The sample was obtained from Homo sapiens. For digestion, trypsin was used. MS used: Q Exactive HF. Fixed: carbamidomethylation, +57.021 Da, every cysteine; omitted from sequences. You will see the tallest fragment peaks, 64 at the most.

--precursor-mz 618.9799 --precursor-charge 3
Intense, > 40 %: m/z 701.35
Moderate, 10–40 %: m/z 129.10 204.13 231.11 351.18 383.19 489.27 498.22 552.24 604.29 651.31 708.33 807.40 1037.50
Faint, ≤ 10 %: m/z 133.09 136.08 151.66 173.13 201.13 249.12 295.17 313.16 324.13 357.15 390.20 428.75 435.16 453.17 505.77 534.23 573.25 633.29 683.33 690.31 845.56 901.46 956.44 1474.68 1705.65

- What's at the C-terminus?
  K = lysine.

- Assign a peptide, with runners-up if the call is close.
  EGHEVVGVFTVPDK[Acetyl]DGK 99%

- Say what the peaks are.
  y6 at 701.35, b8 at 807.40, b7 at 708.33, internal-PDK[Acetyl]D at 498.22, internal-FT-H2O at 231.11, y4 at 489.27, internal-PDK[Acetyl] at 383.19, y5 at 604.29, y6²⁺ at 351.18, b5 at 552.24, b6 at 651.31, y2 at 204.13, y1-H2O at 129.10, b10-H2O at 1037.50, y6-H2O at 683.33, b3 at 324.13, b4 at 453.17, internal-TV-CO at 173.13, y8 at 901.46, b5-H2O at 534.23, internal-FT at 249.12, b4-H2O at 435.16, b6-H2O at 633.29, internal-TV at 201.13

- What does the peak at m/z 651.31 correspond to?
  m/z 651.31 is labelled b6, which refers to the first 6 residues (EGHEVV), charge 1+.

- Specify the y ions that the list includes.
  y2, y4, y5, y6 and y8.

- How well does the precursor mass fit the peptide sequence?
  Calc. m/z 618.9793, error +1.0 ppm.

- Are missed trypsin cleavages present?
  No.